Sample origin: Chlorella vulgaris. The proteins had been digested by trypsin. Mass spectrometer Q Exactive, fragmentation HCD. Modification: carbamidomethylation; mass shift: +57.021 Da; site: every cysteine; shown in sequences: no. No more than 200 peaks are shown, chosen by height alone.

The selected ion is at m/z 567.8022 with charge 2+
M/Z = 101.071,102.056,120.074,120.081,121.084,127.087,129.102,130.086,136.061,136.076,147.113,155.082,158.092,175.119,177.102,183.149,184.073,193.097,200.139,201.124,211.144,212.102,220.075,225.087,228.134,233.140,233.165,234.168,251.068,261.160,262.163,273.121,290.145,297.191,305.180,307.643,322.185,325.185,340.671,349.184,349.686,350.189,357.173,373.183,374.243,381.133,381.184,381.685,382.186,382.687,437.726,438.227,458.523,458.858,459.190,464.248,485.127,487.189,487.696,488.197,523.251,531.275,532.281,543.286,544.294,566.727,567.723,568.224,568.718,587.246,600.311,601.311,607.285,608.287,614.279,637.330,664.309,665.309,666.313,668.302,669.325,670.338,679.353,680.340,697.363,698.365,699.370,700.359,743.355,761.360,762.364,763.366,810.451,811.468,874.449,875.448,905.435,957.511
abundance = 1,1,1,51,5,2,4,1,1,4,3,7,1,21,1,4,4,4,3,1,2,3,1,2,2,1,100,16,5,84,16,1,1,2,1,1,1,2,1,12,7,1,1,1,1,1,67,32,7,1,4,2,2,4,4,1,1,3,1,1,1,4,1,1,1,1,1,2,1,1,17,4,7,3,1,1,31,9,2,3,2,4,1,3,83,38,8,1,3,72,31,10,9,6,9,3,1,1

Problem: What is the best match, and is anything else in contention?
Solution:
1) LFLPGGLM(+15.99)DR 99%

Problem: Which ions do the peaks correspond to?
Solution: imm(F) at 120.081, imm(F) isotope at 121.084, internal-PG-CO at 127.087, internal-PG at 155.082, y1-NH3 at 158.092, y1 at 175.119, internal-LP-CO at 183.149, internal-LP at 211.144, internal-PGG at 212.102, internal-GGL at 228.134, a2 at 233.165, a2 isotope at 234.168, b2 at 261.160, b2 isotope at 262.163, y2-NH3 at 273.121, y2 at 290.145, internal-LPGG at 325.185, y7-CH4SO²⁺ at 349.184, y7-CH4SO²⁺ isotope at 349.686, y7-CH4SO²⁺ 2nd isotope at 350.189, y3-CH4SO at 373.183, b3 at 374.243, y7²⁺ at 381.184, y7²⁺ isotope at 381.685, y7²⁺ 2nd isotope at 382.186, y7²⁺ 3rd isotope at 382.687, y8²⁺ at 437.726, y8²⁺ isotope at 438.227, y5-CH4SO at 543.286, internal-PGGLM(+15.99)D at 587.246, y6-CH4SO at 600.311, y6-CH4SO isotope at 601.311, y5 at 607.285, y5 isotope at 608.287, y6 at 664.309, y6 isotope at 665.309, y6 2nd isotope at 666.313, y7-CH4SO at 697.363, y7-CH4SO isotope at 698.365, y7-CH4SO 2nd isotope at 699.370, y7-H2O at 743.355, y7 at 761.360, y7 isotope at 762.364, y7 2nd isotope at 763.366, y8-CH4SO at 810.451, y8 at 874.449, y8 isotope at 875.448, y9-CH4SO at 957.511

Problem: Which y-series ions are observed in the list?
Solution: y1, y2, y5, y6, y7 and y8.

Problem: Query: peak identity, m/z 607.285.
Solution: m/z 607.285 is identified as y5, representing the last 5 residues (GLMDR), charge 1+.

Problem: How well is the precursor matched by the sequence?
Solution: Theoretical m/z 567.8024; mass error -0.4 ppm.